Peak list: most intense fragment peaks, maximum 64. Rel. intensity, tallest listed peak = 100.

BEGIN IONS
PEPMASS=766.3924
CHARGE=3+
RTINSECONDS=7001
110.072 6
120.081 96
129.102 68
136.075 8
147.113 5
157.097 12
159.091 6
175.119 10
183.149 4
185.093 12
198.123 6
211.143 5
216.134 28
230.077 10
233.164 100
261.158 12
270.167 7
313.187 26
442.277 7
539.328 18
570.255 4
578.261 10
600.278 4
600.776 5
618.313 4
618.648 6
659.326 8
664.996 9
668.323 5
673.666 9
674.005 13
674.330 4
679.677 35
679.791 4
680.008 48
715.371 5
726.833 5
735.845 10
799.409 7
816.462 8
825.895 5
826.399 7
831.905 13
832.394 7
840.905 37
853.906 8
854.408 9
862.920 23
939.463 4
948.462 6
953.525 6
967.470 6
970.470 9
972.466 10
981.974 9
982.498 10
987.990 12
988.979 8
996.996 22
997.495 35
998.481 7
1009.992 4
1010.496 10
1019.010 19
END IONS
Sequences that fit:
1. FIPSKPLSVEPFTNYPPLGR with a calcium ion in place of two protons (+37.947 Da); the site is not settled - 40%
Measured neutral mass: 2296.155 Da
Peaks accounted for: 175.119: y1; 442.277: y4; 539.328: y5; 270.167: y5++; 862.920: y15++; 970.470: y17++; 1019.010: y18++; 679.677: y18+++; 261.158: b2; 799.409: y7-NH3; 853.906: y15-H2O++; 854.408: y15-NH3++; 1009.992: y18-H2O++; 1010.496: y18-NH3++; 233.164: a2; 313.187: internal PSK; 120.081: immonium F; 136.075: immonium Y; 680.008: y18+++ M+1

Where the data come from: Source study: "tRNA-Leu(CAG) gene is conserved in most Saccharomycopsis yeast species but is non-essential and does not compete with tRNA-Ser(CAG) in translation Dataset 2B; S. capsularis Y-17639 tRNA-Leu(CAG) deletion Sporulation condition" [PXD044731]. Material from Saccharomycopsis capsularis was analysed. Sample details: strain: NRRL Y-17639; genotype: tRNA-Leu(CAG) deletion; material: cells; treatment: sporulation condition; medium: YM agar; time: 24 days at 25 °C. The protease here was trypsin. Run on Q Exactive, fragmented with HCD.